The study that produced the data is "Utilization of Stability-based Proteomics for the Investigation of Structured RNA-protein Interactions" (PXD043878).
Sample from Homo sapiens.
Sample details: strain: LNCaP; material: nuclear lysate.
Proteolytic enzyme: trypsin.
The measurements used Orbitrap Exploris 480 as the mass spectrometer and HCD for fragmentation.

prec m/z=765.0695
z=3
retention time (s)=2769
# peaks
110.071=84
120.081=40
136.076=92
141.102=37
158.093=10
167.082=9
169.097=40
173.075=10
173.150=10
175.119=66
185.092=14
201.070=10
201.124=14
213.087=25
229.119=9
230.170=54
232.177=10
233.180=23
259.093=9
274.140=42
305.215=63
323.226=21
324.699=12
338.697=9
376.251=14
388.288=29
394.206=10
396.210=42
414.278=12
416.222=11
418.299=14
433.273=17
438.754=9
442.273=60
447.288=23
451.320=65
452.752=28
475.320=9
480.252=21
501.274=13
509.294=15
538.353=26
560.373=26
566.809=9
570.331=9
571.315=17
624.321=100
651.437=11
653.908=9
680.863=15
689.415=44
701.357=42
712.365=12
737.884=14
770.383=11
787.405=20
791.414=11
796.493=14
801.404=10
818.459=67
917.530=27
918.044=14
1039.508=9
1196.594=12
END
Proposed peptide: (tmtpro)-AALEEVYPDLTPEETRR (very high)
Modifications: a TMTpro tag on the N-terminus
Chemical formula: C94[13C]7H162N24[15N]2O34
Precursor error: -2.4 ppm
Explained intensity: 30%
Backbone bonds with an ion: 9 of 16
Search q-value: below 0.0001
Measured neutral mass: 2292.187 Da
Order not fixed by the main ion series: Y7-D9, L10-T11, P12-R16
Assignments: 175.12 y1; 787.41 y6; 394.21 y6 2+; 501.27 y8 2+; 376.25 b1; 447.29 b2; 560.37 b3; 689.42 b4; 818.46 b5; 917.53 b6; 158.09 y1-NH3; 770.38 y6-NH3; 1196.59 y10-NH3; 136.08 imm Y; 305.22 tag ion